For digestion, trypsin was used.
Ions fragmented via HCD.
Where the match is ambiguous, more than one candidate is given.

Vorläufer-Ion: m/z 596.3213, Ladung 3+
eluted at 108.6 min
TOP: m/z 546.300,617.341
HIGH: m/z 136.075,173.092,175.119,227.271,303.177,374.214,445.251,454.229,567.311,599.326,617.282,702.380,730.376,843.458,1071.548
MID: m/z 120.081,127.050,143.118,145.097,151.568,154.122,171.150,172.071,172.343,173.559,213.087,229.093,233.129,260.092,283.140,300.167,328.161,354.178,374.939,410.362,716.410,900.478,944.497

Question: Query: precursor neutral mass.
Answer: Subtract 1.00728 from the m/z and multiply the result by 3: 1785.942 Da.

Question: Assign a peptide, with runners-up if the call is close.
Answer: YPDLQIIGGNVATAAGAR
Conf.: 0.99

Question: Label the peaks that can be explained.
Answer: 136.075 (Imm-Y), 145.097 (internal AT-CO), 172.071 (internal GN), 173.092 (internal AT), 175.119 (y1), 213.087 (internal PD), 229.093 (internal GGN), 233.129 (a2), 300.167 (y7-H2O^2), 303.177 (y3), 328.161 (internal GGNV), 374.214 (y4), 445.251 (y5), 454.229 (internal PDLQ), 546.300 (y6), 567.311 (internal PDLQI), 599.326 (y7-H2O), 617.341 (y7), 702.380 (a6), 716.410 (y8), 730.376 (b6), 843.458 (b7), 900.478 (b8), 944.497 (y11), 1071.548 (b10)

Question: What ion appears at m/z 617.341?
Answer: The signal at m/z 617.341 corresponds to y7, namely the last 7 residues (ATAAGAR), charge 1+.

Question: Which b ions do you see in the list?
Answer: b6, b7, b8 and b10.

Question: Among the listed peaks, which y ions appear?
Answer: y1, y3, y4, y5, y6, y7, y8 and y11.

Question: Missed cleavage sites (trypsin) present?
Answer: Count: 0.